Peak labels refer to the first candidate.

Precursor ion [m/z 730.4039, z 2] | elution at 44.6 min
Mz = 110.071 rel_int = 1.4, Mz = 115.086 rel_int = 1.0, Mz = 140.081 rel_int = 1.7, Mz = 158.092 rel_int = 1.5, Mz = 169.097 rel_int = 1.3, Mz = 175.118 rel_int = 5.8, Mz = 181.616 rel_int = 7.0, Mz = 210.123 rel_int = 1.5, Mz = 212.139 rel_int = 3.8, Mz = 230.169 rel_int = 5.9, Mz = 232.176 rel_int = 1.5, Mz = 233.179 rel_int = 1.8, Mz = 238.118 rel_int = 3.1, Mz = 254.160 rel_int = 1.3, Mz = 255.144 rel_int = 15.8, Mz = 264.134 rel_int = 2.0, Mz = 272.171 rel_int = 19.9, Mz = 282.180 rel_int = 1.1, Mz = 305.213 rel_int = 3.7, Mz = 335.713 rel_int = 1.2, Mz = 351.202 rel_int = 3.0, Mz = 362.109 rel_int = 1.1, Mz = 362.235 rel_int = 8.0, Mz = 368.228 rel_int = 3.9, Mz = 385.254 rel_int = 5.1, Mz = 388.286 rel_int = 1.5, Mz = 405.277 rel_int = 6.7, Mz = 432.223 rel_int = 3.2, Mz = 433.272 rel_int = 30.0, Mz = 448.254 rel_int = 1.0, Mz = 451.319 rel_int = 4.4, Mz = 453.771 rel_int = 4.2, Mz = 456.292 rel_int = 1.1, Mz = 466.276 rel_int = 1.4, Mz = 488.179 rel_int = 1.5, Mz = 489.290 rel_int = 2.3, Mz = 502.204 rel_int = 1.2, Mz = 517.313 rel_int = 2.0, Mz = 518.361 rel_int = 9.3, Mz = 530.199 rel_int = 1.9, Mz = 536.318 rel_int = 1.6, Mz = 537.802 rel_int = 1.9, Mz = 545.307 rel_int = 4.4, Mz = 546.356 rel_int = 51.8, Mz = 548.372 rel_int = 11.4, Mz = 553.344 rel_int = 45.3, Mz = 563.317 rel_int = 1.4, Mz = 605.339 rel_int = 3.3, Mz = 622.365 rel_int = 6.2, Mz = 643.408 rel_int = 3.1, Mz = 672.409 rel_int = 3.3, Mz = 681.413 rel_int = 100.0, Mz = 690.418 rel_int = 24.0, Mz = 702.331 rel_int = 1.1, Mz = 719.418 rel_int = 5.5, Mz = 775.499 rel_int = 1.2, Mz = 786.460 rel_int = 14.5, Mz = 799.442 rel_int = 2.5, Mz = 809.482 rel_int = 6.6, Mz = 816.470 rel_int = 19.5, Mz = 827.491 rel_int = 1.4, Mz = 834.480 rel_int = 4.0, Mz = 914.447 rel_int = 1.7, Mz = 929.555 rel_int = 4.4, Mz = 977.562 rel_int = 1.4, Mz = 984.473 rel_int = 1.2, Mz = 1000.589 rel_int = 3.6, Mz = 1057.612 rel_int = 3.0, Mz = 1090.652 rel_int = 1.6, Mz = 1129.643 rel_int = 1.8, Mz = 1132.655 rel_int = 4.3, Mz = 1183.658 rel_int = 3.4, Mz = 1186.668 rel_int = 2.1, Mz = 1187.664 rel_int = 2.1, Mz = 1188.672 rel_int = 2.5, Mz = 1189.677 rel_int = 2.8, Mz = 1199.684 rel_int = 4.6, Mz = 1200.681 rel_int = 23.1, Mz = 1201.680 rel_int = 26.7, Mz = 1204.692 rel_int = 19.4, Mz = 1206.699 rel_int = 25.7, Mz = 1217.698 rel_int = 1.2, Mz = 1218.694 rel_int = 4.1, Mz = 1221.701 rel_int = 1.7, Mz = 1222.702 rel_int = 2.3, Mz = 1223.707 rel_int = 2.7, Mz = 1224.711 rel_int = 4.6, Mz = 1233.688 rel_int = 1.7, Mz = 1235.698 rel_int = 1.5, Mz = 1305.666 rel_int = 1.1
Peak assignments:
* 158.092 = y1-NH3
* 169.097 = int PA
* 175.118 = y1
* 254.160 = y2-H2O
* 255.144 = y2-NH3
* 272.171 = y2
* 282.180 = int ALP
* 305.213 = tag ion
* 362.109 = int PPS[Phospho]
* 362.235 = b1
* 368.228 = y3-NH3
* 385.254 = y3
* 405.277 = a2
* 433.272 = b2
* 456.292 = y4
* 518.361 = a3
* 530.199 = int PPS[Phospho]PA
* 536.318 = y5-NH3
* 546.356 = b3
* 553.344 = y5
* 622.365 = y6-H3PO4
* 643.408 = b4
* 681.413 = prec-H3PO4^2+
* 702.331 = y6-H2O
* 719.418 = y7-H3PO4
* 809.482 = b6-H3PO4
* 816.470 = y8-H3PO4
* 914.447 = y8
* 929.555 = y9-H3PO4
* 1000.589 = y10-H3PO4
* 1090.652 = b9-H3PO4
Suggested sequence: [TMTpro]-GALPPS[Phospho]PALPR
Match probability: 99%
PTMs: a TMTpro tag on the N-terminus and phosphorylation on S6 | Molecular formula: C57[13C]7H108N15[15N]2O19P | Monoisotopic mass: 1458.7921 Da | Explained intensity: 57% | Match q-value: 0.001 | Taxon: Homo sapiens | Observed mass: 1458.793 Da | Residues the ladder does not order: P5-S6

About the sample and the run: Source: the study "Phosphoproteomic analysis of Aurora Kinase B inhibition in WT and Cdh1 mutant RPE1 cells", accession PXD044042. Biological source: Homo sapiens. Sample details: strain: RPE1; material: cells; tmt mix: wild type and Cdh1 mutant, barasertib and untreated. The protease used was trypsin. MS2 spectra: HCD, acquired on Orbitrap Eclipse.